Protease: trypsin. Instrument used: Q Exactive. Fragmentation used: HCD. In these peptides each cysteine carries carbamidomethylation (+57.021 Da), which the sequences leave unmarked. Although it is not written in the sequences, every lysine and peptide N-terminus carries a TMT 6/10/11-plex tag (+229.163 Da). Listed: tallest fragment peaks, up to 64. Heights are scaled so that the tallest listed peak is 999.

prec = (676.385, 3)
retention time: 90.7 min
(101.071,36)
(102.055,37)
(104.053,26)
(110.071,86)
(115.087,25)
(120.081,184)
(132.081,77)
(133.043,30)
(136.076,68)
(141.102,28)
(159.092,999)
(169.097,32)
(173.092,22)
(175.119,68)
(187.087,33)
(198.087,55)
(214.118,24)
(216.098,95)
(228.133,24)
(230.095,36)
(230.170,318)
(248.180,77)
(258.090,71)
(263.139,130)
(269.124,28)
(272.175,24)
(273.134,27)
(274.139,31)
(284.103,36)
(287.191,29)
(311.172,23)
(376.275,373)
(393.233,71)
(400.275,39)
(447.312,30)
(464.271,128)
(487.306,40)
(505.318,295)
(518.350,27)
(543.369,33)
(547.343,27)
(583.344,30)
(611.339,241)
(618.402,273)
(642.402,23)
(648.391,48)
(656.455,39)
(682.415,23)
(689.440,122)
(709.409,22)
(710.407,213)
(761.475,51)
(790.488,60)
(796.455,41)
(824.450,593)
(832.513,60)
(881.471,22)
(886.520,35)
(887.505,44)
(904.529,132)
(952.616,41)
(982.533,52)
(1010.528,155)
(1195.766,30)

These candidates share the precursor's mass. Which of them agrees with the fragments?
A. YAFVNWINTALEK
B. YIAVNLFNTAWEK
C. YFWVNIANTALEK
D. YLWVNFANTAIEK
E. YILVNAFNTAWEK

Selected: A, YAFVNWINTALEK. The number of matched b and y ions is 12 for A, 3 for B, 7 for C, 7 for D and 4 for E.

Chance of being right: 0.99
Assignments: E immonium at 102.055; F immonium at 120.081; Y immonium at 136.076; W immonium at 159.092; internal TA at 173.092; internal NT-H2O at 198.087; internal VN at 214.118; internal NT at 216.098; internal IN at 228.133; intact tag at 230.170; y1 at 376.275; b1 at 393.233; b2 at 464.271; y2-H2O at 487.306; y2 at 505.318; a3 at 583.344; b3 at 611.339; y3 at 618.402; a4 at 682.415; y4 at 689.440; b4 at 710.407; y5 at 790.488; a5 at 796.455; b5 at 824.450; y6-H2O at 886.520; y6-NH3 at 887.505; y6 at 904.529; a6 at 982.533; b6 at 1010.528